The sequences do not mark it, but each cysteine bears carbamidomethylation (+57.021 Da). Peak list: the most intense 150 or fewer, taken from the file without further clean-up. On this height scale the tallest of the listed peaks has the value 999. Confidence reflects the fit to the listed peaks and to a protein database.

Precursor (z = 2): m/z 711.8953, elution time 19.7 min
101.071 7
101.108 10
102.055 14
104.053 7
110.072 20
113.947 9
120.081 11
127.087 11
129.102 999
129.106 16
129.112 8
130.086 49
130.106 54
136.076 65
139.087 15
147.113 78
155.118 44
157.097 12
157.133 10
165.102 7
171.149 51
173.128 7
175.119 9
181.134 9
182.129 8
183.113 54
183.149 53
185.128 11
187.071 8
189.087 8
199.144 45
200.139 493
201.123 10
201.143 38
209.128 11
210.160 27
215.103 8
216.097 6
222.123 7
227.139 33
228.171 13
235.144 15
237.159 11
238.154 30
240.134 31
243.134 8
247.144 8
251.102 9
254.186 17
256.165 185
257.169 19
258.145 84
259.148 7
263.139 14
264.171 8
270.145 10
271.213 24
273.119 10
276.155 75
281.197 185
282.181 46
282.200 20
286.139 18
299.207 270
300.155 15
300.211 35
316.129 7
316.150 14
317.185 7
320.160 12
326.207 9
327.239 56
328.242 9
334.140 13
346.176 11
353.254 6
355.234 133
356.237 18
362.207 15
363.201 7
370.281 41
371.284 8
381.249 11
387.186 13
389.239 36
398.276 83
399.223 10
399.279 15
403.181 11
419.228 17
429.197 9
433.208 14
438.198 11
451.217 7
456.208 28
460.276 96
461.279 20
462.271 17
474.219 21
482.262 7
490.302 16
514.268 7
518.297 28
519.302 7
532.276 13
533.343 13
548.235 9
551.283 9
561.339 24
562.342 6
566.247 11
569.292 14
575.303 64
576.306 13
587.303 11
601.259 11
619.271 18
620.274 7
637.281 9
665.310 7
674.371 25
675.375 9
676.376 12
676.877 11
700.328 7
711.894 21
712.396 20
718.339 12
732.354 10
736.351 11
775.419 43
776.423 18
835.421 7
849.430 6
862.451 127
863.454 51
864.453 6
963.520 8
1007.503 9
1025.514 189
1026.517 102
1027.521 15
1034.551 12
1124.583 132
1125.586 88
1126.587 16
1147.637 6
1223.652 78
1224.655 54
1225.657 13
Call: AKVVYSTVDAIEK 0.99
Chemical formula: C64H107N15O21; Calculated monoisotopic mass: 1421.7766 Da; Bonds covered: 12 of 12; Protein: Alanine dehydrogenase (aladh, B6ENN0); Position in protein: 215-227; Organism: Aliivibrio salmonicida; Order not shown by the fragments: none
Marked peaks: imm K at 101.108, imm E at 102.055, y1-H2O+ at 129.102, y1-NH3+ at 130.086, imm Y at 136.076, y1+ at 147.113, int(AI-CO) at 157.133, int(VV-CO) at 171.149, int(TV-CO) at 173.128, b2-H2O+ at 182.129, b2-NH3+ at 183.113, int(AI) at 185.128, int(DA) at 187.071, int(ST) at 189.087, int(VV) at 199.144, b2+ at 200.139, int(TV) at 201.123, b2+ M+1 at 201.143, int(VD) at 215.103, int(KV) at 228.171, int(VY-CO) at 235.144, int(IE) at 243.134, int(YS) at 251.102, y2-H2O+ at 258.145, y2-H2O+ M+1 at 259.148, int(VY) at 263.139, a3+ at 271.213, y2+ at 276.155, b3-H2O+ at 281.197, b3-NH3+ at 282.181, b3-H2O+ M+1 at 282.200, int(VDA) at 286.139, b3+ at 299.207, int(DAI) at 300.155, b3+ M+1 at 300.211, int(TVD) at 316.150, int(KVV) at 327.239, int(KVV) M+1 at 328.242, int(VVY) at 362.207, a4+ at 370.281, a4+ M+1 at 371.284, b4-NH3+ at 381.249, int(TVDA) at 387.186, y3+ at 389.239, b4+ at 398.276, int(VDAI) at 399.223, b4+ M+1 at 399.279, int(STVD) at 403.181, int(DAIE) at 429.197, int(VYST) at 451.217, y4+ at 460.276, y4+ M+1 at 461.279, b9++ at 482.262, int(KVVY) at 490.302, a5+ at 533.343, b5+ at 561.339, b5+ M+1 at 562.342, y5+ at 575.303, y5+ M+1 at 576.306, y6+ at 674.371, y6+ M+1 at 675.375, y12++ at 676.376, y12++ M+1 at 676.877, precursor++ at 711.894, precursor++ M+1 at 712.396, y7+ at 775.419, y7+ M+1 at 776.423, y8+ at 862.451, y8+ M+1 at 863.454, y8+ M+2 at 864.453, b9+ at 963.520, y9-H2O+ at 1007.503, y9+ at 1025.514, y9+ M+1 at 1026.517, y9+ M+2 at 1027.521, b10+ at 1034.551, y10+ at 1124.583, y10+ M+1 at 1125.586, y10+ M+2 at 1126.587, b11+ at 1147.637, y11+ at 1223.652, y11+ M+1 at 1224.655, y11+ M+2 at 1225.657

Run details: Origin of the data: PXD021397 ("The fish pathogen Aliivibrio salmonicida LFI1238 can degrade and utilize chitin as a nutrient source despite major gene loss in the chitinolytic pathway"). Derived from Aliivibrio salmonicida LFI1238. Recorded for this sample: strain: LFI1238; medium: minimal medium with 1% beta-chitin as sole carbon source; time: mid-exponential phase. The protein sample was treated with trypsin for digestion. Data were collected with HCD fragmentation on Q Exactive.